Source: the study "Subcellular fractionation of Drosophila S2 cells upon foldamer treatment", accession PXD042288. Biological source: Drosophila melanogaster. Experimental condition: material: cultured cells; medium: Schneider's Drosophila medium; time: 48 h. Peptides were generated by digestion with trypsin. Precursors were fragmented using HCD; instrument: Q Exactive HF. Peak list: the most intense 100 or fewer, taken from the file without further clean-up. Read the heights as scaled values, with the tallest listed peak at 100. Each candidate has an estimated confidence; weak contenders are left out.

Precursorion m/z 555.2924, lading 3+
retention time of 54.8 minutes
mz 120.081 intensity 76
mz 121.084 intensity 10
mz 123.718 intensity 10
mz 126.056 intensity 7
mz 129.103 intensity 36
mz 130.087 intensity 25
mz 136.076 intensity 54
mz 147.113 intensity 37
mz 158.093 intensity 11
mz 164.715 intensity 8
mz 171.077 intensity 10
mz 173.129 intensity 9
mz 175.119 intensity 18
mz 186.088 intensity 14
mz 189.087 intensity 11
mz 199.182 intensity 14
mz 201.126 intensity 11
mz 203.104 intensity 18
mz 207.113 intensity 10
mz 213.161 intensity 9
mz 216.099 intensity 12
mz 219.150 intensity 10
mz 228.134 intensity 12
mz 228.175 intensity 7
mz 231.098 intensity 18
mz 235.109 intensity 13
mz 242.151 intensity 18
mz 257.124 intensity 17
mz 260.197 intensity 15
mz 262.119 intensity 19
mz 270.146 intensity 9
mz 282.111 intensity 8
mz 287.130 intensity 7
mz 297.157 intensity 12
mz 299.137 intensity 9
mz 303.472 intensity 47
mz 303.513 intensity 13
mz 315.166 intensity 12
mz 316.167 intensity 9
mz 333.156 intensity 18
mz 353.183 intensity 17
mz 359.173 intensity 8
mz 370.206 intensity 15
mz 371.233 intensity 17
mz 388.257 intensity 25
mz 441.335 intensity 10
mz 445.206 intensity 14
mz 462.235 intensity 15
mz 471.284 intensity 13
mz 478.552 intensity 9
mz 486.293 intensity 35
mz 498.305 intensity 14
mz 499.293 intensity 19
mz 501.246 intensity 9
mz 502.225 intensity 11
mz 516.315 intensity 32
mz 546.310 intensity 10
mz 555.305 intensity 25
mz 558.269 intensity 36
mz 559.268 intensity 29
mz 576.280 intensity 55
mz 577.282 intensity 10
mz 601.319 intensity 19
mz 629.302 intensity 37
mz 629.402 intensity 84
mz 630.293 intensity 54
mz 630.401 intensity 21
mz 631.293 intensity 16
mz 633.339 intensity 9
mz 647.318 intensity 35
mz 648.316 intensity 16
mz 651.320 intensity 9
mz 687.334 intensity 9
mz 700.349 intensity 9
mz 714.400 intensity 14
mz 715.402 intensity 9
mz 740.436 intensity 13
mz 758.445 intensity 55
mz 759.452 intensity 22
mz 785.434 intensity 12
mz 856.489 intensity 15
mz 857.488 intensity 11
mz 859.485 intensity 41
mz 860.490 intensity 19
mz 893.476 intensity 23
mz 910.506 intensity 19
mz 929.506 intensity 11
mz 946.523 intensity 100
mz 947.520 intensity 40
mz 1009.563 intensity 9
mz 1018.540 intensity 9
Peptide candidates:
1. QSVFNAASTELQQLK | 99%
Elemental formula: C72H118N20O25; Error: -1.4 ppm; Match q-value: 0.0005; Species: Drosophila melanogaster; Neutral mass: 1662.855 Da
Peak identities: 147.113 (y1+); 260.197 (y2+); 388.257 (y3+); 516.315 (y4+); 629.402 (y5+); 758.445 (y6+); 859.485 (y7+); 946.523 (y8+); 216.099 (b2+); 315.166 (b3+); 462.235 (b4+); 576.280 (b5+); 647.318 (b6+); 129.103 (y1-H2O+); 130.087 (y1-NH3+); 371.233 (y3-NH3+); 498.305 (y4-H2O+); 499.293 (y4-NH3+); 740.436 (y6-H2O+); 929.506 (y8-NH3+); 297.157 (b3-H2O+); 445.206 (b4-NH3+); 558.269 (b5-H2O+); 629.302 (b6-H2O+); 630.293 (b6-NH3+); 700.349 (b7-H2O+); 158.093 (internal NA-CO); 171.077 (internal ST-H2O); 186.088 (internal NA); 189.087 (internal ST); 203.104 (internal TE-CO); 231.098 (internal TE); 242.151 (internal LQ); 257.124 (internal QQ); 262.119 (internal FN); 333.156 (internal FNA); 120.081 (imm. F); 121.084 (imm. F M+1); 577.282 (b5+ M+1); 630.401 (y5+ M+1); 631.293 (b6-NH3+ M+1); 648.316 (b6+ M+1); 759.452 (y6+ M+1); 860.490 (y7+ M+1); 947.520 (y8+ M+1)